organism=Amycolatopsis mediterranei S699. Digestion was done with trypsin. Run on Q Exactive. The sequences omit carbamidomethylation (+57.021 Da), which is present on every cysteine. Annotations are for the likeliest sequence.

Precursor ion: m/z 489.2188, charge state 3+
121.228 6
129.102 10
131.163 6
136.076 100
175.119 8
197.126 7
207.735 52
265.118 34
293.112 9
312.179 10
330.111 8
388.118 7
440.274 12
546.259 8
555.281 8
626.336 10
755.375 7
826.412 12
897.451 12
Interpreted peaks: 175.119 [y1+] | 312.179 [y2+] | 440.274 [y3+] | 626.336 [y5+] | 755.375 [y6+] | 826.412 [y7+] | 897.451 [y8+] | 293.112 [b2+] | 265.118 [a2+] | 136.076 [Y immonium]
Proposed sequence: YEEM(+15.99)AAEADKHR (confident, 99%)
Modified residues: oxidation on M4
Precursor error: +2.9 ppm
Intensity explained: 66%
Cleavages seen: 8 of 11
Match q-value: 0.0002
Protein's organism: Amycolatopsis mediterranei
Neutral mass: 1464.635 Da
Stretches of unproven order: Y1-E2, E3-M4, A8-D9